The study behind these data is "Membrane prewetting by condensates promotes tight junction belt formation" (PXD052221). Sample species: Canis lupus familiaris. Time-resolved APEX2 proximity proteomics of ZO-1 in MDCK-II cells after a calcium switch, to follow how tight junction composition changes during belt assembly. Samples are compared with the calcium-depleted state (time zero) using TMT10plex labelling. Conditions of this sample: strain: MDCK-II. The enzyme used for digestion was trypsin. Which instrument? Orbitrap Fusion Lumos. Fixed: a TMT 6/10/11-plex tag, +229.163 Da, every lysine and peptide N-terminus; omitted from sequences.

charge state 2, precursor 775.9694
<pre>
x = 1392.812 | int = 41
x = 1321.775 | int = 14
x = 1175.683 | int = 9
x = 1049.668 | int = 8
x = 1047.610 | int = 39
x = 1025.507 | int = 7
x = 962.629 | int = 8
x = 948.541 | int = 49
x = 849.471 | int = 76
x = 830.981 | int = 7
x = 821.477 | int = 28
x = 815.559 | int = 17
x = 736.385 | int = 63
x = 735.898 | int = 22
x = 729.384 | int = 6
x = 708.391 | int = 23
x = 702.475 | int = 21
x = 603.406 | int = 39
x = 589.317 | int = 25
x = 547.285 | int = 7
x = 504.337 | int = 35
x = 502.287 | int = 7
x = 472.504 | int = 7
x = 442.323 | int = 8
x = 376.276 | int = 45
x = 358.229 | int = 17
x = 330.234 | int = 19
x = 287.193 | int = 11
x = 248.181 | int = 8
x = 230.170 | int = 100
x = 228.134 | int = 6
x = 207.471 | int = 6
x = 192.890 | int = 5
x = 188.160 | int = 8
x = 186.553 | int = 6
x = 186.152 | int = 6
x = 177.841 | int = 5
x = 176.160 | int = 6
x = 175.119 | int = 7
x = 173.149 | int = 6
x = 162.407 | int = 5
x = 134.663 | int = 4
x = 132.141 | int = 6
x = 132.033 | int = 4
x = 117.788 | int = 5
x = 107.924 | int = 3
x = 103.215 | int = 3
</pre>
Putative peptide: GASGSFIVVQK (confident)
Modified residues: only the fixed ones | Molecular formula: C65[13C]8H121N15[15N]2O19 | Monoisotopic mass: 1549.9234 Da | Error: +0.6 ppm | Explained intensity: 74% | Bonds covered: 9 of 10 | Protein's organism: Canis lupus | Observed mass: 1549.924 Da
Fragment assignments: 230.17 [whole tag], 849.47 [b7], 736.39 [b6], 948.54 [b8], 376.28 [y1], 603.41 [y3], 1047.61 [b9], 504.34 [y2], 821.48 [a7], 589.32 [b5], 708.39 [a6], 702.48 [y4], 330.23 [a2], 358.23 [b2], 815.56 [y5], 287.19 [b1], 962.63 [y6], 1049.67 [y7], 502.29 [b4], 228.13 [int. VQ]